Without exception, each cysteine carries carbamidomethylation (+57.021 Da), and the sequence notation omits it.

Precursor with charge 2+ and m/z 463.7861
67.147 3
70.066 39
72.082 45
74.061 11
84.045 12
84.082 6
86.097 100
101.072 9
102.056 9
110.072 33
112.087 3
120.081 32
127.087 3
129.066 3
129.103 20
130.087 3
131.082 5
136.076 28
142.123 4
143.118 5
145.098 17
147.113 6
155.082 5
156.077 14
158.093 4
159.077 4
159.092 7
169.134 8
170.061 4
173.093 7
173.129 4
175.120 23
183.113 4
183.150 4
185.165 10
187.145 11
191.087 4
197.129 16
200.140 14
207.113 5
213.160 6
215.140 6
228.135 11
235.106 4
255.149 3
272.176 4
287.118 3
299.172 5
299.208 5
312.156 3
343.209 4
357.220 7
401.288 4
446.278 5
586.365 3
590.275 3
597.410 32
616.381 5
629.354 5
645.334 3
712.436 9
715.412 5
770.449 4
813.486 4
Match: LTDPVLLR
Conf.: 0.98
Formula: C42H75N11O12
Monoisotopic mass: 925.5597 Da
Error: -2.2 ppm
Backbone bonds with an ion: 5 of 7
Neutral mass: 925.558 Da
Order taken from the database: P4-V5
Peaks accounted for:
mz,ion
175.120,y1
401.288,y3
597.410,y5
299.208,y5^2
712.436,y6
813.486,y7
215.140,b2
158.093,y1-NH3
197.129,b2-H2O
312.156,b3-H2O
187.145,a2
185.165,internal VL-CO
213.160,internal VL
70.066,P immonium
72.082,V immonium
74.061,T immonium
86.097,L/I immonium
112.087,R-NH3 immonium

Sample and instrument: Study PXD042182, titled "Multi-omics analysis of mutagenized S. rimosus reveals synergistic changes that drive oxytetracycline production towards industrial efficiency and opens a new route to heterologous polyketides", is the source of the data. This one is from Streptomyces rimosus subsp. rimosus. The digest was prepared with trypsin. Acquisition was done on Q Exactive HF. These are deconvoluted peaks, so an ion of higher charge, the precursor included, can appear at its 1+ m/z.